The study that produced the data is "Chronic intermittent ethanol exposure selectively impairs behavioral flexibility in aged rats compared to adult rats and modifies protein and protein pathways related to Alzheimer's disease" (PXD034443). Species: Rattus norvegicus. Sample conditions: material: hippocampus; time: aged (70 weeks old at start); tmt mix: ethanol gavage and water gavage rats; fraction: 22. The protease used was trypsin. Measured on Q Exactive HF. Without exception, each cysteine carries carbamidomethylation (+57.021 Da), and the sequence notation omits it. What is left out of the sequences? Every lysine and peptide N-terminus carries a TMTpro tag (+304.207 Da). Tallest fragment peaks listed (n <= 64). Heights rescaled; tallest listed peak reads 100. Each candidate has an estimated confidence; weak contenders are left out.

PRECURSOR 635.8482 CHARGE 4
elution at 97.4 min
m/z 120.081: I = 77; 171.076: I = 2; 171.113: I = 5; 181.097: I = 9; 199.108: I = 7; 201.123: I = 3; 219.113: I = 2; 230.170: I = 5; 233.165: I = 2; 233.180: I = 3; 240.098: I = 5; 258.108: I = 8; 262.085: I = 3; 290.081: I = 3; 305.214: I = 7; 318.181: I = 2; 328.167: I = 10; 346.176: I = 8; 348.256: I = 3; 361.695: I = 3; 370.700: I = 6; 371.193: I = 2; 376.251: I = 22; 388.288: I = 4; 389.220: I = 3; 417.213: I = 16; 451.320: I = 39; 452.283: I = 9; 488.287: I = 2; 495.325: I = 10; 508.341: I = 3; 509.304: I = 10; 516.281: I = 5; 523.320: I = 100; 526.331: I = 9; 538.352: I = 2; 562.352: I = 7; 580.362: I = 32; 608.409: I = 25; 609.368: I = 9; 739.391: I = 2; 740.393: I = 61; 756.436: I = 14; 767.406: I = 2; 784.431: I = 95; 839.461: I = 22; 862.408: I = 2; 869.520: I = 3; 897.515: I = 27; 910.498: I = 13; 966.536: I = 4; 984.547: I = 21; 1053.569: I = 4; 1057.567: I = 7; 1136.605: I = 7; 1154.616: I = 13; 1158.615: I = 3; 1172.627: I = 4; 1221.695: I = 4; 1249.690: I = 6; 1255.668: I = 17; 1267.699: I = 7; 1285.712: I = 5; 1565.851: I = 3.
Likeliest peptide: FGQFISSTLPTFAVCEK - 99%
Molecular formula: C105[13C]14H184N22[15N]4O32S | Mass error: -0.2 ppm | Matched intensity: 72% | Bond coverage: 14 of 16 | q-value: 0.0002
Peak identities: F immonium (120.081) | int AV (171.113) | int PT-H2O (181.097) | int PT (199.108) | int IS (201.123) | int FA (219.113) | int CE-CO (262.085) | int CE (290.081) | cleaved tag (305.214) | int FAV (318.181) | int PTF-H2O (328.167) | int PTF (346.176) | y(3)-H2O(2+) (361.695) | y(3)(2+) (370.700) | int QFI (389.220) | int PTFA (417.213) | y(1) (451.320) | b(1) (452.283) | b(2) (509.304) | int PTFAV (516.281) | y(2)-H2O (562.352) | y(2) (580.362) | a(3) (609.368) | y(3) (740.393) | a(4) (756.436) | b(4)-NH3 (767.406) | b(4) (784.431) | y(4) (839.461) | a(5) (869.520) | b(5) (897.515) | y(5) (910.498) | b(6)-H2O (966.536) | b(6) (984.547) | b(7)-H2O (1053.569) | y(6) (1057.567) | b(8)-H2O (1154.616) | y(7) (1158.615) | b(8) (1172.627) | y(8) (1255.668) | b(9)-H2O (1267.699) | b(9) (1285.712)